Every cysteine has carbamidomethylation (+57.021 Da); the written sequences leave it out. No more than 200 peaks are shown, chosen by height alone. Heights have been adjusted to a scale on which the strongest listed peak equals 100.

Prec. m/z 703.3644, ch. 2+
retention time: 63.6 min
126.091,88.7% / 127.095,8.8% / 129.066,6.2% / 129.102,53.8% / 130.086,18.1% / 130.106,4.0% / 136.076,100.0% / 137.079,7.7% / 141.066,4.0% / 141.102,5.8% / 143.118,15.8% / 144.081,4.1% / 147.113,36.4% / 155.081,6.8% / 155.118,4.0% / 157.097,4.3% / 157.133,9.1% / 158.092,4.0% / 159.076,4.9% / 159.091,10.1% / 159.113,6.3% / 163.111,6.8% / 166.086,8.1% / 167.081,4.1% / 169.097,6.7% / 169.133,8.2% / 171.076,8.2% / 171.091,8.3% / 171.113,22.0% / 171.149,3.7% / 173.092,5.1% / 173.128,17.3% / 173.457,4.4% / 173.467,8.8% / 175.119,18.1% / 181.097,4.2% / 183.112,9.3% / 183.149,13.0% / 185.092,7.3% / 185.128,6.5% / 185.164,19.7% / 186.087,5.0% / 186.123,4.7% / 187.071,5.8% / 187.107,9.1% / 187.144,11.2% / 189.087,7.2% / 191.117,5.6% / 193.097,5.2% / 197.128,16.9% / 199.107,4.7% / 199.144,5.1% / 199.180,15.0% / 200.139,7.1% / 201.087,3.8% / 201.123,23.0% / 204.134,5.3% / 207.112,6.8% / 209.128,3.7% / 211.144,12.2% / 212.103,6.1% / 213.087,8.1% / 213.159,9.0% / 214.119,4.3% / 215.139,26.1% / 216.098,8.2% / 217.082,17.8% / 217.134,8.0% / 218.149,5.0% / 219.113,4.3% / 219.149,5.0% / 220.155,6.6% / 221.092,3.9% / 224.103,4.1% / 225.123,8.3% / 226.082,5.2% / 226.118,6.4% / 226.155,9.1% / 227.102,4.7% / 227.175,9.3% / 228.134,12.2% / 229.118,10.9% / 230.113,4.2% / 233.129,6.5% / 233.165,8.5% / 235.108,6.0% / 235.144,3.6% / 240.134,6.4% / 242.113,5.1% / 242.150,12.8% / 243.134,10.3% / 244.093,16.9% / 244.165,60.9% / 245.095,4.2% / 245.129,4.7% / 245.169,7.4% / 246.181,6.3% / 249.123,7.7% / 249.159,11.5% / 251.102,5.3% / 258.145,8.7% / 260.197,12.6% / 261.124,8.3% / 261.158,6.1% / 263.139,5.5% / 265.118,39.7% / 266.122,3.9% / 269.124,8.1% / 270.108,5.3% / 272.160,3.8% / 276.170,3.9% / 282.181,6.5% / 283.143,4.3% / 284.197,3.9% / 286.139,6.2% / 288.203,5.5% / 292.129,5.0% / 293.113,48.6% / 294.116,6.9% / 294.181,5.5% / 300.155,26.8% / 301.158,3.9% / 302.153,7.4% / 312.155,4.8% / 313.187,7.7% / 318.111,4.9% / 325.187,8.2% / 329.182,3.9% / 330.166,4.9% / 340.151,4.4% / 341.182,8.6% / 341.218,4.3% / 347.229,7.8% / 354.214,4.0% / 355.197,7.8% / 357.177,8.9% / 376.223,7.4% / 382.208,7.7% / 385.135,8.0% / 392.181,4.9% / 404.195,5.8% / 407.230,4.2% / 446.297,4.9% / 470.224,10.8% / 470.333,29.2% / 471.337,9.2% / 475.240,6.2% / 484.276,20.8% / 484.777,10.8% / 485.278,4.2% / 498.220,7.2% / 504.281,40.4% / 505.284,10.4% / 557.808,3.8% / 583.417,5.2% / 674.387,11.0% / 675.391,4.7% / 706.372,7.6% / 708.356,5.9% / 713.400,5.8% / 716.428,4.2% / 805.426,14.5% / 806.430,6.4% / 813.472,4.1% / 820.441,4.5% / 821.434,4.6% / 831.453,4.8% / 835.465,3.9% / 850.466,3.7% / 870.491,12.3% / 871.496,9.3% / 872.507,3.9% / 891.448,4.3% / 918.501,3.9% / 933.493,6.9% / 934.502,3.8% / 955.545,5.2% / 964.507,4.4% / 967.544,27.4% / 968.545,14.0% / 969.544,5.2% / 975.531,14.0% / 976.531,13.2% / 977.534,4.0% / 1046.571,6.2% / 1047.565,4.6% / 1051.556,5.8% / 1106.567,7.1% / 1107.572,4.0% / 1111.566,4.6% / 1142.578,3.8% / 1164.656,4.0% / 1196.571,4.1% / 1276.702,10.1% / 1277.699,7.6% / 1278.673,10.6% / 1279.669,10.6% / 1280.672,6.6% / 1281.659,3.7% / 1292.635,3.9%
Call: LGEMGLMGIPYPK
Match confidence: 99%
Monoisotopic mass: 1404.7145 Da
Mass error: -0.2 ppm
Share of listed intensity explained: 27%
Backbone bonds with an ion: 10 of 12
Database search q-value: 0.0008
Precursor neutral mass: 1404.714 Da
Residues whose order the peaks leave open: G5-L6, G8-I9
What each peak is: 147.11 y1+, 244.17 y2+, 407.23 y3+, 504.28 y4+, 674.39 y6+, 805.43 y7+, 975.53 y9+, 1106.57 y10+, 1292.64 y12+, 171.11 b2+, 300.16 b3+, 129.10 y1-H2O+, 130.09 y1-NH3+, 226.16 y2-H2O+, 329.18 y6-NH3++, 143.12 a2+, 272.16 a3+, 302.15 int(MGL), 318.11 int(GEM), 136.08 imm Y, 130.11 y1-H2O+ isotope, 137.08 imm Y isotope, 245.17 y2+ isotope, 301.16 b3+ isotope, 505.28 y4+ isotope, 675.39 y6+ isotope, 806.43 y7+ isotope, 976.53 y9+ isotope, 977.53 y9+ 2nd isotope, 1107.57 y10+ isotope

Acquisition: Protease for the digest: trypsin. The mass spectrometer used was Orbitrap Fusion, with HCD as the fragmentation method.